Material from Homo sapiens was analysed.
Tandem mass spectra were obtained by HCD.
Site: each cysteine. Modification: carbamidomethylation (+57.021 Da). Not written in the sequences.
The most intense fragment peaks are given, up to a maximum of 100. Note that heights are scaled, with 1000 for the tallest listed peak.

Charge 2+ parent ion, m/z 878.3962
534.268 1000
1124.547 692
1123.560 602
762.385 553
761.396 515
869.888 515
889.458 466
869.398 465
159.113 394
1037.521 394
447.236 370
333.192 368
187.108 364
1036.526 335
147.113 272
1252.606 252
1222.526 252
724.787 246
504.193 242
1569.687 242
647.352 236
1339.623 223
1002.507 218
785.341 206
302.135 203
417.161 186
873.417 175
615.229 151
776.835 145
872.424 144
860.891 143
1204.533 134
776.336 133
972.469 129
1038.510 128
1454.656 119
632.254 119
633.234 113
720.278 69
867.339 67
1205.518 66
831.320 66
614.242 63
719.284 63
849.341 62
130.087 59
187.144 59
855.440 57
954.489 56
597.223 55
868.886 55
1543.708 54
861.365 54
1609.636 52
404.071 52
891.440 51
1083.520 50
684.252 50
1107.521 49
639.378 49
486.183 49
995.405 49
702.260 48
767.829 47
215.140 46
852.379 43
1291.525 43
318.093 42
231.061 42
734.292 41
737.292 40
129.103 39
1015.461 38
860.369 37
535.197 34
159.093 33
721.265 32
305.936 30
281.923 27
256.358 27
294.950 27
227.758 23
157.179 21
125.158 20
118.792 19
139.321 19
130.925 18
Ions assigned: 534.27: y4, 1123.56: y9, 761.40: y6, 869.89: precursor-NH3++, 889.46: y7, 869.40: precursor-H2O++, 159.11: a2, 1037.52: y8 13C, 447.24: y3, 333.19: y2, 187.11: b2, 1036.53: y8, 147.11: y1, 1252.61: y10, 1222.53: b11, 504.19: b5, 1569.69: y13, 647.35: y5, 1339.62: y11, 785.34: y13++, 302.14: b3, 417.16: b4, 615.23: b6-H2O, 776.84: y13-NH3++, 872.42: y7-NH3, 776.34: y13-H2O++, 1454.66: y12, 633.23: b6, 867.34: b8, 130.09: y1-NH3, 486.18: b5-H2O, 995.41: b9, 702.26: b7-H2O, 318.09: DDS internal, 231.06: DD internal, 129.10: y1-H2O, 159.09: Imm-W
Candidate sequences:
- SVDDSQ[+0.9840]SFQNLSNWK, 98%
Modified residues: deamidation on Q6 | Chemical formula: C75H110N20O29 | Precursor error: +1.8 ppm | Intensity explained: 68% | Backbone bonds with an ion: 13 of 14 | Protein match: Ras-related protein Rab-9A (RAB9A, P51151) | Organism: Homo sapiens | Stretches of unproven order: S1-V2